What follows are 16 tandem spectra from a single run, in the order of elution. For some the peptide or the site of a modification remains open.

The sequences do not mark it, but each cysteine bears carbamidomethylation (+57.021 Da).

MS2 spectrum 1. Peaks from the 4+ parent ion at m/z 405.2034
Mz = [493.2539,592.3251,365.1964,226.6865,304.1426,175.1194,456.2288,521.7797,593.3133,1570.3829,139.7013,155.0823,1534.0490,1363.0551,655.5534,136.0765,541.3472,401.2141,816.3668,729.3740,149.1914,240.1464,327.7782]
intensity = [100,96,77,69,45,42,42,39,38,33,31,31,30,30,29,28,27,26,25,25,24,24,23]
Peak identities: 175.1194 y(1); 493.2539 y(4); 592.3251 y(5); 729.3740 y(6); 365.1964 y(6)^2; 521.7797 y(9)^2; 304.1426 b(2); 456.2288 y(8)-18^2; 240.1464 b(2)-64
Candidate: RM(+15.99)QGSLEAHVNGFR (0.90)
Modifications: oxidation on M2

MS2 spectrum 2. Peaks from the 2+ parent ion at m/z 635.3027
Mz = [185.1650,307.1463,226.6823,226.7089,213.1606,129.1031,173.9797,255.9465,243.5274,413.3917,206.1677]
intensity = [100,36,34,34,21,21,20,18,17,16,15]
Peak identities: 307.1463 y(2); 213.1606 b(2); 129.1031 y(1)-18; 185.1650 a(2)
Candidate: LVENGGM(+15.99)FVCK (0.60)

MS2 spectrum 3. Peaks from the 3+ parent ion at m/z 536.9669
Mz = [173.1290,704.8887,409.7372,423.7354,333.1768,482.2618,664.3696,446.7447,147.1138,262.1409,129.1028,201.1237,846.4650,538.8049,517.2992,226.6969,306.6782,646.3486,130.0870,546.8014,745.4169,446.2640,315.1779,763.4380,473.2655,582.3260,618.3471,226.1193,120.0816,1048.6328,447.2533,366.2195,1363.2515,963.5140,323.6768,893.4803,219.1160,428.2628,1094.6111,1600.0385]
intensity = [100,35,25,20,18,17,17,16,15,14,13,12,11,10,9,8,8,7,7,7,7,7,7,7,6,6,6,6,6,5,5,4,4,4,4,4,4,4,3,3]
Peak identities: 147.1138 y(1); 262.1409 y(2); 333.1768 y(3); 446.2640 y(4); 517.2992 y(5); 664.3696 y(6); 763.4380 y(7); 1094.6111 y(10); 704.8887 y(13)^2; 201.1237 b(2); 306.6782 b(6)^2; 846.4650 b(8); 423.7354 b(8)^2; 473.2655 b(9)^2; 546.8014 b(10)^2; 582.3260 b(11)^2; 129.1028 y(1)-18; 130.0870 y(1)-17; 646.3486 y(6)-18; 323.6768 y(6)-18^2; 745.4169 y(7)-18; 538.8049 y(10)-18^2; 173.1290 a(2); 219.1160 internal FA; 315.1779 internal GTR; 428.2628 internal LGTR; 120.0816 imm(F)
Candidate: SLGTRPPHVFAIADK (0.99)
Modifications: none

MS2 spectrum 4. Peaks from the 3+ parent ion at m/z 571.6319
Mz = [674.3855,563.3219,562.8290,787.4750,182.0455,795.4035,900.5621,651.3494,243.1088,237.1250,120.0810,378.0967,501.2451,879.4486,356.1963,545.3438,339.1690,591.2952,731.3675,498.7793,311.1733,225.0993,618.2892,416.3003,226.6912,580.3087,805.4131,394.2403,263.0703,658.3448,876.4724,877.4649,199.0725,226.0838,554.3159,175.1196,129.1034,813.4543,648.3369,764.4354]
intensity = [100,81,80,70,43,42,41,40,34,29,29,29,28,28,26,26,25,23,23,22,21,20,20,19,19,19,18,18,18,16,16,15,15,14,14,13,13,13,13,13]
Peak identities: 175.1196 y(1); 648.3369 y(5); 795.4035 y(6); 658.3448 b(6); 805.4131 b(7); 120.0810 imm(F)
Candidate: RPVSAM(+15.99)FIFSEEKR (0.90)
Modifications: oxidation on M6

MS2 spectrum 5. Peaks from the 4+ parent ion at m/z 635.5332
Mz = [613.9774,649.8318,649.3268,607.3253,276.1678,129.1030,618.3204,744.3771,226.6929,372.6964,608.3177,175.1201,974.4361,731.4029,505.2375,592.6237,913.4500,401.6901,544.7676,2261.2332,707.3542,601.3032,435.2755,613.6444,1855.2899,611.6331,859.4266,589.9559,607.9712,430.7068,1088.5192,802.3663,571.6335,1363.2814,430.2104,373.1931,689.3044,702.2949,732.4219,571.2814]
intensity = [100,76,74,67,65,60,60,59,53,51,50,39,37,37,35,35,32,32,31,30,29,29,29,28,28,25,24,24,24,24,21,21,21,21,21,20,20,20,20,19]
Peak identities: 175.1201 y(1); 276.1678 y(2); 505.2375 y(4); 618.3204 y(5); 731.4029 y(6); 802.3663 b(7); 401.6901 b(7)^2; 702.2949 b(12)^2; 601.3032 y(5)-17
Candidate: KREEGSDIEDEDM(+15.99)EELLNDTR (0.90)
Modifications: oxidation on M13

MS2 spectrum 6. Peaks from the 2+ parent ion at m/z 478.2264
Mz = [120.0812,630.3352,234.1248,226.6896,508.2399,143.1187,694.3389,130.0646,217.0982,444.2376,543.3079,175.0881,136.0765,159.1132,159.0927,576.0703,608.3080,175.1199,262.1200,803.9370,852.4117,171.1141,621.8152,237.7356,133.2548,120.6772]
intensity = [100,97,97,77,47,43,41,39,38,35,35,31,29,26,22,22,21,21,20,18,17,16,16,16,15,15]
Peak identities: 175.1199 y(1); 508.2399 y(3); 694.3389 y(5); 262.1200 b(2); 444.2376 y(3)-64; 543.3079 y(4)-64; 630.3352 y(5)-64; 234.1248 a(2); 120.0812 imm(F); 159.0927 imm(W)
Candidate: NFSVWM(+15.99)R (0.85)
Modifications: oxidation on M6

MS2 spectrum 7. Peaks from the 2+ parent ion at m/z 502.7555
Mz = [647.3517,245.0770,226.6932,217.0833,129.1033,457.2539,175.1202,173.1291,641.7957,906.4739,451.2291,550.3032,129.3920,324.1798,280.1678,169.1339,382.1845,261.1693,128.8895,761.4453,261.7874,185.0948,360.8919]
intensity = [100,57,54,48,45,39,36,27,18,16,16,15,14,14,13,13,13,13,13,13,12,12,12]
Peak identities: 175.1202 y(1); 451.2291 y(3); 550.3032 y(4); 647.3517 y(5); 324.1798 y(5)^2; 245.0770 b(2); 217.0833 a(2)
Candidate: DELPVFER (0.99)
Modifications: none

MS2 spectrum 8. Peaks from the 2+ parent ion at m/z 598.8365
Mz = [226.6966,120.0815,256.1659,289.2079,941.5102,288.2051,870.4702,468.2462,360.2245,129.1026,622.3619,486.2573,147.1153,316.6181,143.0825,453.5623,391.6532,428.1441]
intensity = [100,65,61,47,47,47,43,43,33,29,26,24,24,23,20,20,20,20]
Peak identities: 147.1153 y(1); 360.2245 y(3); 622.3619 y(5); 870.4702 y(7); 941.5102 y(8); 143.0825 b(2); 256.1659 b(3); 129.1026 y(1)-18; 120.0815 imm(F)
Candidate: AAIATFYVNVK (0.99)
Modifications: none

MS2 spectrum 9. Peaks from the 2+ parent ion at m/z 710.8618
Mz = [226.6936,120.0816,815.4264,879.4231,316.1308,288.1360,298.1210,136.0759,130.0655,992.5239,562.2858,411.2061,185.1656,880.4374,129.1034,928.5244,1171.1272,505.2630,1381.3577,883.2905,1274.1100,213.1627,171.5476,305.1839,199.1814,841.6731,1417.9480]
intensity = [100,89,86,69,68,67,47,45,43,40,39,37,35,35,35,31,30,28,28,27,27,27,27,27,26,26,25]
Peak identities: 305.1839 y(3); 505.2630 y(5); 562.2858 y(6); 879.4231 y(9); 992.5239 y(10); 316.1308 b(2); 129.1034 y(1)-18; 815.4264 y(9)-64; 298.1210 b(2)-18; 411.2061 b(3)-18; 288.1360 a(2)
Candidate: EWLLGM(+15.99)LGAESAK (0.99)
Modifications: oxidation on M6

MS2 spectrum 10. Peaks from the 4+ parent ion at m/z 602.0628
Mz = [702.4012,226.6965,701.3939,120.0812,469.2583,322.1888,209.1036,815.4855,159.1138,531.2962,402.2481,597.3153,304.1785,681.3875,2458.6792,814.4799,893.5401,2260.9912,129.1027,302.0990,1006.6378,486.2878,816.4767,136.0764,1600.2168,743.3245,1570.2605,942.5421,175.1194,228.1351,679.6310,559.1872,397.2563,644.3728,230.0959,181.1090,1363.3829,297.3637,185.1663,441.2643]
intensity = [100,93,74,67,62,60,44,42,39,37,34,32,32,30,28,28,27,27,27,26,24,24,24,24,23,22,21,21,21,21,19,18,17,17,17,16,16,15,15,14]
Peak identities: 397.2563 y(3); 681.3875 y(5); 893.5401 y(7); 1006.6378 y(8); 209.1036 b(2); 322.1888 b(3); 469.2583 b(4); 597.3153 b(5); 129.1027 y(1)-18; 304.1785 b(3)-18; 181.1090 a(2); 441.2643 a(4); 302.0990 internal DGE; 559.1872 internal PCDGE; 120.0812 imm(F)
Candidate: HALFQPCDGEMIIVLHFHLK (0.90)
Modifications: only the fixed ones

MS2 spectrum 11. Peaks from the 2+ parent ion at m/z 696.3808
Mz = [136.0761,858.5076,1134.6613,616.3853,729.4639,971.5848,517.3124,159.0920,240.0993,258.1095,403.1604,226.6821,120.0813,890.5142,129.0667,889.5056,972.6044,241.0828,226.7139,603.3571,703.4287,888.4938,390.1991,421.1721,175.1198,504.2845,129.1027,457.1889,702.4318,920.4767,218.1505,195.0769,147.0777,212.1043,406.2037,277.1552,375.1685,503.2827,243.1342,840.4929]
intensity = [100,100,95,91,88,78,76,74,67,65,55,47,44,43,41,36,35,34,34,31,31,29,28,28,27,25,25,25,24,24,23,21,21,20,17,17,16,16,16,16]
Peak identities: 175.1198 y(1); 517.3124 y(5); 616.3853 y(6); 729.4639 y(7); 858.5076 y(8); 971.5848 y(9); 1134.6613 y(10); 258.1095 b(2); 421.1721 b(3); 840.4929 y(8)-18; 240.0993 b(2)-18; 241.0828 b(2)-17; 403.1604 b(3)-18; 243.1342 internal LE; 277.1552 internal YL; 136.0761 imm(Y)
Candidate: EQYLELVSAALR (0.99)
Modifications: none

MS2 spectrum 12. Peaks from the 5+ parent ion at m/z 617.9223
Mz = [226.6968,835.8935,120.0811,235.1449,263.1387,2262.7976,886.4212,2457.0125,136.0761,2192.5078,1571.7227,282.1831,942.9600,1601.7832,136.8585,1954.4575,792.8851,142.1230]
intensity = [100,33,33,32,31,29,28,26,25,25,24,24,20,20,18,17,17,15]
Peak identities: 835.8935 y(15)^2; 886.4212 y(16)^2; 942.9600 y(17)^2; 263.1387 b(2); 235.1449 a(2); 282.1831 internal PAL; 120.0811 imm(F); 136.0761 imm(Y)
Candidate: VYVPALIFGQLLTSSNYDDDEKKVTGGR (0.60)

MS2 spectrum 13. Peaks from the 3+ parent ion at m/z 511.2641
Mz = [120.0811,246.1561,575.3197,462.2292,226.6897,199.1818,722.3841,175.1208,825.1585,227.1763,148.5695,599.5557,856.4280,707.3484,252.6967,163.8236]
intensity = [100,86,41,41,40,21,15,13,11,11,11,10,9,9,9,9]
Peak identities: 175.1208 y(1); 246.1561 y(2); 462.2292 y(4); 575.3197 y(5); 722.3841 y(6); 227.1763 b(2); 199.1818 a(2); 120.0811 imm(F)
Candidate: LLSSFDFFLTDAR (0.99)
Modifications: none

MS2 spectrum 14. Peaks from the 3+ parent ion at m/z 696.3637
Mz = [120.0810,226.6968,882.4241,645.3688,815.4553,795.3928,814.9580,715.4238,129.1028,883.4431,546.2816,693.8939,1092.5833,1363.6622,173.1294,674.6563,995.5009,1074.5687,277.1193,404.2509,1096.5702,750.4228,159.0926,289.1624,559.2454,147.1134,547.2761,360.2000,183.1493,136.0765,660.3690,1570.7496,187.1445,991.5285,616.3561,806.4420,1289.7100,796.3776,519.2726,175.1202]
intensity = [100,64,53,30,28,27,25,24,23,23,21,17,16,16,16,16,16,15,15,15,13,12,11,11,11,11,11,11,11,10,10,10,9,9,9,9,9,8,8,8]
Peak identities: 147.1134 y(1); 404.2509 y(4); 795.3928 y(7); 882.4241 y(8); 995.5009 y(9); 1096.5702 y(10); 616.3561 b(5); 715.4238 b(6); 991.5285 b(8); 1092.5833 b(9); 129.1028 y(1)-18; 1074.5687 b(9)-18; 277.1193 internal FE; 120.0810 imm(F)
Candidate: KLLCTVFETLSDFESGLK (0.90)
Modifications: only the fixed ones

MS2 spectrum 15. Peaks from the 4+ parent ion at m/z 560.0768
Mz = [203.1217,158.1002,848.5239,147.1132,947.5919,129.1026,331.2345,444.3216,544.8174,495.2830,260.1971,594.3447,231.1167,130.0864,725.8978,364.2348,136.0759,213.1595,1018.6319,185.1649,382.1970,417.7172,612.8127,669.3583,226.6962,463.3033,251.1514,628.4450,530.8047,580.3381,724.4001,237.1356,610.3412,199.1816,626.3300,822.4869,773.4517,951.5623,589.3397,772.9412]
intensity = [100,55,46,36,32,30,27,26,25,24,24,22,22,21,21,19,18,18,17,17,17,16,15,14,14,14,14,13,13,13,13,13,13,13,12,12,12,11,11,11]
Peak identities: 147.1132 y(1); 260.1971 y(2); 331.2345 y(3); 444.3216 y(4); 628.4450 y(6); 848.5239 y(8); 947.5919 y(9); 1018.6319 y(10); 772.9412 y(14)^2; 822.4869 y(15)^2; 231.1167 b(2); 594.3447 b(5); 610.3412 b(10)^2; 129.1026 y(1)-18; 130.0864 y(1)-17; 203.1217 a(2); 185.1649 internal VL-28; 213.1595 internal VL; 237.1356 internal HV; 251.1514 internal LH; 364.2348 internal LLH; 463.3033 internal VLLH; 136.0759 imm(Y)
Candidate: MVLLHVLFEHAVGYALLALK (0.99)
Modifications: none

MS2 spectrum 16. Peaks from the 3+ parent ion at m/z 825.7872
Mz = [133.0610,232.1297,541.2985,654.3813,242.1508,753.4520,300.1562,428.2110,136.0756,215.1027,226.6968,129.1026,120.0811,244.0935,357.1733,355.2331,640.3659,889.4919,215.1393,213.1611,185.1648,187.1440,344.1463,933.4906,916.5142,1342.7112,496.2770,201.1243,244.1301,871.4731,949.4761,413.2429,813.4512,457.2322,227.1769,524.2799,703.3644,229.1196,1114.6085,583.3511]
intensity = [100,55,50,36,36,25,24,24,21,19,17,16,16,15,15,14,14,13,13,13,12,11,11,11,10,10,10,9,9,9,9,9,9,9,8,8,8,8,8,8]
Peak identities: 133.0610 y(1); 232.1297 y(2); 889.4919 y(8); 300.1562 b(3); 428.2110 b(4); 541.2985 b(5); 654.3813 b(6); 753.4520 b(7); 916.5142 b(8); 215.1027 y(2)-17; 185.1648 internal LV-28; 187.1440 internal TI-28; 201.1243 internal LS; 213.1611 internal LV; 215.1393 internal TI; 227.1769 internal LL; 229.1196 internal DI; 242.1508 internal IQ; 244.1301 internal DK; 344.1463 internal IDD; 355.2331 internal IQL; 457.2322 internal IDDL; 136.0756 imm(Y)
Candidate: ADIQLLVYTIDDLIDKLSTIVN (0.90)
Modifications: none

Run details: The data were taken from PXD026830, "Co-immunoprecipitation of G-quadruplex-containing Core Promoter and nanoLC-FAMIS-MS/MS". Source organism: Homo sapiens. The study asks how G-quadruplex structures in core promoter DNA influence transcription by identifying nuclear proteins that bind a biotin-labeled G4-forming core promoter DNA. Pull-downs with HEK293T nuclear extract were done with or without the G4-stabilizing ligand TMPyP4 (20 µM). Conditions of this sample: strain: HEK293T; material: nuclear extract; extract: pull-down with biotinylated G4-containing core promoter DNA; treatment: TMPyP4; dose: 20 µM. The digesting enzyme was trypsin. The fragmentation method was HCD, and the measurements were made on Orbitrap Exploris 480.